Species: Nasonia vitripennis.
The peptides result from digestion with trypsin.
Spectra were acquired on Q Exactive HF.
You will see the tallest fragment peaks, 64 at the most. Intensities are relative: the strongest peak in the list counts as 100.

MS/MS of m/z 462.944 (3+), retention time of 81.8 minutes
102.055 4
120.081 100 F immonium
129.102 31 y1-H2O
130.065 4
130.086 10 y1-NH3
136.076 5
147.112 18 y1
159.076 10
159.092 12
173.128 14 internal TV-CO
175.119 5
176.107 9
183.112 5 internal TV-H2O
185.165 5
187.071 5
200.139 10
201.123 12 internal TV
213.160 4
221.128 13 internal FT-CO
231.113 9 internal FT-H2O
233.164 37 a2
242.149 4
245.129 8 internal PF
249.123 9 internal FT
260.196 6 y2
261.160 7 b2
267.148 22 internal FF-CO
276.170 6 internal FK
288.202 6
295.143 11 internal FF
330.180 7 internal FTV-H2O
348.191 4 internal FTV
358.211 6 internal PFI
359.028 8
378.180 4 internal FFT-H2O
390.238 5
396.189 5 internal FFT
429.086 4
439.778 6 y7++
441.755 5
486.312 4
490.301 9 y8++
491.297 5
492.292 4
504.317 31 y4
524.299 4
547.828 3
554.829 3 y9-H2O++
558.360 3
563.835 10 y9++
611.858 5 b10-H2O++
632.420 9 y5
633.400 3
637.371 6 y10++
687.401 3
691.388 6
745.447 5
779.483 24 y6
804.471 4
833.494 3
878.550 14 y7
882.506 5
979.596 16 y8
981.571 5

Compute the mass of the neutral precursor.
With 1.00728 as the proton mass, (m/z − 1.00728) × 3 = 1385.810 Da.

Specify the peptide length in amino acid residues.
Residues: 11.

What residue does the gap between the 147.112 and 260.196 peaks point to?
The gap equals 113.084 and corresponds to leucine or isoleucine (L/I), which has a residue mass of 113.084.

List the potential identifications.
LFFTVFKPFIK [firm]

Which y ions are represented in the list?
y1, y2, y4, y5, y6, y7, y8, y9 and y10.